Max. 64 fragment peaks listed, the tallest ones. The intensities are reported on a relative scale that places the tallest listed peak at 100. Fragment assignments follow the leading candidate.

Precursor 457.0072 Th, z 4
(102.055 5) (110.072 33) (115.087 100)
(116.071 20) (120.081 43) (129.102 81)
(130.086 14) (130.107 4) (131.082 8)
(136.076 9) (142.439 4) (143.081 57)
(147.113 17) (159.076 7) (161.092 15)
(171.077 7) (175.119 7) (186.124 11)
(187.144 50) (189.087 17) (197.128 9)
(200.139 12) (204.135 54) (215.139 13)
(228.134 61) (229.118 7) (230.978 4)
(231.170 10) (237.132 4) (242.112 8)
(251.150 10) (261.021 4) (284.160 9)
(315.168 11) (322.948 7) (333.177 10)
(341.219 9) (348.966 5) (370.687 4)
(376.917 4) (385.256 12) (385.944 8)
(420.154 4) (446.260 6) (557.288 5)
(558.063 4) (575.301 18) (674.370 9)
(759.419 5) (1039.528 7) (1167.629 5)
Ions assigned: 147.113 = y1 +K, 204.135 = y2 +G, 333.177 = y3 +E, 446.260 = y4 +I, 575.301 = y5 +E, 674.370 = y6 +V, 1039.528 = y9 +DLH, 1167.629 = y10 +K, 143.081 = b2 +AA, 129.102 = y1-18, 130.086 = y1-17, 186.124 = y2-18, 315.168 = y3-18, 557.288 = y5-18, 115.087 = a2, 131.082 = int(AS-28), 159.076 = int(AS), 161.092 = int(ST-28), 171.077 = int(ST-18), 187.144 = int(TL-28), 189.087 = int(ST), 197.128 = int(TL-18), 215.139 = int(TL), 229.118 = int(DL), 237.132 = int(HV), 251.150 = int(LH), 102.055 = immonium E, 110.072 = immonium H, 130.107 = y1-18 13C
What it could be:
  AASTLTIKDLHVEIEGK: firm, 99%
Formula: C80H137N21O27; Monoisotopic mass: 1823.9993 Da; Matched intensity: 70%; Cleavages seen: 9 of 16; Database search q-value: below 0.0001; Source protein: Vegetative protein 296 (sufC, P80866); Position in protein: 2-18; Species: Bacillus subtilis; Neutral mass: 1824.000 Da; Residues the ladder does not order: S3-I7, D9-H11

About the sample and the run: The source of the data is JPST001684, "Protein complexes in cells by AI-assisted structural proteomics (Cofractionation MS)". The sample was obtained from Bacillus subtilis subsp. subtilis str. 168. Conditions of this sample: strain: 168. Digestion: trypsin. The mass spectrometer was Q Exactive.